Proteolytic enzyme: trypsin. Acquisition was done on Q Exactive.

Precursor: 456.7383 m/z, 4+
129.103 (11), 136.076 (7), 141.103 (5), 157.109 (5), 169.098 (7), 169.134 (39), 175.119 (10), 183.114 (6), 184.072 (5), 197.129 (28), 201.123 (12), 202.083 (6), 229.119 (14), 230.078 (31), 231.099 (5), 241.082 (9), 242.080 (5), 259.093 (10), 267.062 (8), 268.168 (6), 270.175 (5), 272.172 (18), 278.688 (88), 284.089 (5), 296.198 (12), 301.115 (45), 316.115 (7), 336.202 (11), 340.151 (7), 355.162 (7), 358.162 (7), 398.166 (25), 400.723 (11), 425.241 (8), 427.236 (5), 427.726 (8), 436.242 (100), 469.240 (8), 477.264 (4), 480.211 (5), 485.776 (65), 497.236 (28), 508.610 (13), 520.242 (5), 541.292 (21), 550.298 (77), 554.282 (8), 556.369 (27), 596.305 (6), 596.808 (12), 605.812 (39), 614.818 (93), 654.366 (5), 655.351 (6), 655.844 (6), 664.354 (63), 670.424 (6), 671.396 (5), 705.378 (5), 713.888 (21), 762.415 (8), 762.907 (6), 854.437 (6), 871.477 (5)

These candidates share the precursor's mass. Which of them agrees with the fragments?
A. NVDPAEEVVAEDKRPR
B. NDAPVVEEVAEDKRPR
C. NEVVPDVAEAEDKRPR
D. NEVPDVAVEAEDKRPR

It's B: NDAPVVEEVAEDKRPR. Matched fragment ions of the b and y series: 12 for A, 21 for B, 9 for C and 10 for D.

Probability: 99%
Marked peaks: y1 at 175.119; y2 at 272.172; y4 at 556.369; y4^2 at 278.688; y5 at 671.396; y5^2 at 336.202; y6^2 at 400.723; y7 at 871.477; y7^2 at 436.242; y8^2 at 485.776; y9^2 at 550.298; y10^2 at 614.818; y11^2 at 664.354; y12^2 at 713.888; y13^2 at 762.415; y13^3 at 508.610; b2 at 230.078; b3 at 301.115; b4 at 398.166; b5 at 497.236; b6 at 596.305; y1-H2O at 157.109; y4-NH3^2 at 270.175; y5-NH3 at 654.366; y7-H2O^2 at 427.236; y7-NH3^2 at 427.726; y8-NH3^2 at 477.264; y9-H2O^2 at 541.292; y10-H2O^2 at 605.812; y11-H2O^2 at 655.351; y11-NH3^2 at 655.844; y12-NH3^2 at 705.378; b3-NH3 at 284.089; b5-NH3 at 480.211; a2 at 202.083; a5 at 469.240; internal-AP-CO at 141.103; internal-AP at 169.098; internal-PV-CO at 169.134; internal-PV at 197.129; internal-VE-CO at 201.123; internal-VE at 229.119; internal-EE-CO at 231.099; internal-EE-H2O at 241.082; internal-EE at 259.093; internal-APV at 268.168; internal-PVV at 296.198; internal-AED at 316.115; internal-VEE-H2O at 340.151; internal-VEE at 358.162; internal-PVVE at 425.241; internal-PVVEE at 554.282